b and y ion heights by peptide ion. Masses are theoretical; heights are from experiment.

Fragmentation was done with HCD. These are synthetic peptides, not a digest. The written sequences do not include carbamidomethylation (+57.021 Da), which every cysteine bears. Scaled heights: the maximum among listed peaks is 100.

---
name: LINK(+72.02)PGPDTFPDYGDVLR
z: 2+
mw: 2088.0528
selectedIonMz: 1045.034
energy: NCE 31
Mz: [1548.733, 774.870, 541.334, 341.218, 934.463, 175.119, 874.928, 722.383, 227.175, 288.203, 1182.579, 387.271, 1394.659, 649.307, 1451.680, 559.320, 1081.531, 765.877, 1297.606, 697.833, 1008.536, 726.344, 1155.604, 638.387, 502.298, 1530.747, 1801.864, 695.409, 578.306, 1587.769, 1252.657, 988.492]
abundance: [100, 93, 67, 60, 57, 51, 35, 33, 33, 21, 17, 14, 14, 12, 11, 11, 10, 7, 6, 6, 5, 4, 3, 3, 3, 2, 2, 2, 2, 1, 1, 1]
label: ["y14", "y14++", "b4", "b3", "y8", "y1", "y15++", "y6", "b2", "y2", "y10", "y3", "y12", "y11++", "y13", "y5", "y9", "b13++", "y11", "y12++", "b9", "y13++", "b10", "b5", "y4", "b13", "b16", "b6", "b10++", "b14", "b11", "y17++"]

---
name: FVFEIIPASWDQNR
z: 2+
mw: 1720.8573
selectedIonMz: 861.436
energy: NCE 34
Mz: [973.449, 1086.533, 247.144, 523.255, 417.220, 1199.617, 394.213, 175.119, 1475.728, 1328.659, 636.339, 876.396, 805.359, 487.228, 532.247, 718.327]
abundance: [100, 27, 19, 17, 15, 12, 9, 7, 6, 5, 4, 4, 4, 2, 1, 1]
label: ["y8", "y9", "b2", "b4", "y3", "y10", "b3", "y1", "y12", "y11", "b5", "y7", "y6", "y8++", "y4", "y5"]

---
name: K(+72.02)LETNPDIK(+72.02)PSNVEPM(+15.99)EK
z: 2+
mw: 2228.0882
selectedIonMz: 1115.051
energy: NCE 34
Mz: [520.244, 1046.482, 314.207, 443.250, 1571.762, 1246.598, 649.286, 1183.620, 276.155, 658.341]
abundance: [100, 79, 66, 61, 36, 32, 15, 12, 10, 10]
label: ["y4", "y9", "b2", "b3", "y13", "y10", "y5", "b9", "y2", "b5"]

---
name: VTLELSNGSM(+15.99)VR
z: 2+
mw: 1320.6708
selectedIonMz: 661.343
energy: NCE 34
Mz: [766.351, 879.435, 1008.478, 175.119, 201.123, 679.319, 1121.562, 443.250, 565.276, 314.207, 508.255, 421.223, 643.366]
abundance: [100, 76, 48, 48, 47, 33, 24, 22, 20, 15, 12, 11, 4]
label: ["y7", "y8", "y9", "y1", "b2", "y6", "y10", "b4", "y5", "b3", "y4", "y3", "b6"]

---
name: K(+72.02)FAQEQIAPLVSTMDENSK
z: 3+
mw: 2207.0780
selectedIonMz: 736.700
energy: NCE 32
Mz: [911.378, 804.389, 1220.583, 459.240, 1010.446, 988.510, 547.287, 348.188, 348.192, 147.113, 494.759, 646.314, 723.298, 234.145, 1123.530, 610.795, 402.698, 419.229, 338.669, 676.330, 592.257, 477.230, 456.192, 599.827, 824.345, 917.473, 543.285, 866.435, 895.435, 1297.715, 1291.620, 1404.704]
abundance: [100, 89, 72, 58, 55, 43, 31, 26, 26, 23, 22, 21, 21, 17, 17, 15, 14, 13, 12, 10, 10, 9, 8, 8, 7, 6, 5, 5, 4, 3, 3, 1]
label: ["y8", "b6", "y11", "b7++", "y9", "b8", "b4", "y3", "b2", "y1", "b8++", "y12++", "y6", "y2", "y10", "y11++", "b6++", "b3", "b5++", "b5", "y5", "y4", "y8++", "b10++", "y7", "b7", "b9++", "b15++", "y16++", "b11", "y12", "y13"]

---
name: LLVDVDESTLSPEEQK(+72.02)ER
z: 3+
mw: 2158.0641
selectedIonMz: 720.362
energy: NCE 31
Mz: [987.474, 494.241, 175.119, 227.175, 1074.506, 761.379, 537.757, 504.278, 441.271, 304.162, 890.421, 632.336, 326.244, 784.409, 540.339, 972.488, 655.366, 1187.590, 928.462, 871.441, 1375.670, 1172.604, 1288.638]
abundance: [100, 92, 62, 61, 49, 30, 24, 22, 19, 16, 14, 11, 7, 6, 6, 6, 4, 4, 3, 3, 3, 2, 2]
label: ["y7", "y7++", "y1", "b2", "y8", "y5", "y8++", "y3", "b4", "y2", "y6", "y4", "b3", "b7", "b5", "b9", "b6", "y9", "b16++", "b8", "y11", "b11", "y10"]